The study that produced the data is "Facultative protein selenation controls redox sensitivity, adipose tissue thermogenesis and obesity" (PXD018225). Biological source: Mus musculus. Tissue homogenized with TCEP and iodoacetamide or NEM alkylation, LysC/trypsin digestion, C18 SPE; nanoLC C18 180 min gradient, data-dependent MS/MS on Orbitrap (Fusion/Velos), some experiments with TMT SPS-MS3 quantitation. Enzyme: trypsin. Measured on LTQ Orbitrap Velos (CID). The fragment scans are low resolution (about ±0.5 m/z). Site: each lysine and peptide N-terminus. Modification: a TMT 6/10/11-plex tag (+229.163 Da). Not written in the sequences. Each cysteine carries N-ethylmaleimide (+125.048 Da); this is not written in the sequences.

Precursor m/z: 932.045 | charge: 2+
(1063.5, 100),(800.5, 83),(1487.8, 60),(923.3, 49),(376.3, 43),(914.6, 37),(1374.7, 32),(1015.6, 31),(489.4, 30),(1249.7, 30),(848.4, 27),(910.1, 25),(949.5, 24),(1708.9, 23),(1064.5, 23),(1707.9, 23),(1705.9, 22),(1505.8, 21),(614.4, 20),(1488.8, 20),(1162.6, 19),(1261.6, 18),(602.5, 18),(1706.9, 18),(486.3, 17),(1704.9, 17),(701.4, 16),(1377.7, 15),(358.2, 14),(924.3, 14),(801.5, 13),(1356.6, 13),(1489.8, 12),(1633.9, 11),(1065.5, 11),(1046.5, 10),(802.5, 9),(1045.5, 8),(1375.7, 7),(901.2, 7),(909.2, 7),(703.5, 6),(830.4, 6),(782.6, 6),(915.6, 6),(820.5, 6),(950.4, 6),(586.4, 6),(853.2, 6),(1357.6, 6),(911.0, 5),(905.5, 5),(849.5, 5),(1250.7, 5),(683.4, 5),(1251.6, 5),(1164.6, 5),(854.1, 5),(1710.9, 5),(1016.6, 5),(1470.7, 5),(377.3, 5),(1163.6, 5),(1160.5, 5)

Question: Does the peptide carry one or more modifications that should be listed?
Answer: The answer is no.

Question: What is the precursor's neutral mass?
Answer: 1862.075 Da, where the mass equals 2 times (m/z − 1.00728).

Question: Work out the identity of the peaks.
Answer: [(376.3, "y1"), (489.4, "y2"), (602.5, "y3"), (703.5, "y4"), (800.5, "y5"), (914.6, "y6"), (1015.6, "y7"), (1162.6, "y8"), (1249.7, "y9"), (1377.7, "y10"), (1505.8, "y11"), (358.2, "b1"), (486.3, "b2"), (614.4, "b3"), (701.4, "b4"), (848.4, "b5"), (949.5, "b6"), (1063.5, "b7"), (1160.5, "b8"), (1261.6, "b9"), (1374.7, "b10"), (1487.8, "b11"), (782.6, "y5-18"), (683.4, "b4-18"), (830.4, "b5-18"), (1045.5, "b7-18"), (1046.5, "b7-17"), (1356.6, "b10-18"), (1470.7, "b11-17"), (586.4, "a3"), (820.5, "a5"), (923.3, "precursor-18^2"), (377.3, "y1 13C"), (801.5, "y5 13C"), (849.5, "b5 13C"), (915.6, "y6 13C"), (950.4, "b6 13C"), (1016.6, "y7 13C"), (1064.5, "b7 13C"), (1163.6, "y8 13C"), (1250.7, "y9 13C"), (1375.7, "b10 13C")]

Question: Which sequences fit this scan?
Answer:
* QQQSFTNPTLIK (confidence 0.99)

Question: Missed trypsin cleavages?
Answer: No, none.

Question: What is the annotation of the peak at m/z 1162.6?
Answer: For m/z 1162.6, the assignment is y8: the last 8 residues (FTNPTLIK), charge 1+.

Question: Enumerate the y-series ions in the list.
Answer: y1, y2, y3, y4, y5, y6, y7, y8, y9, y10 and y11.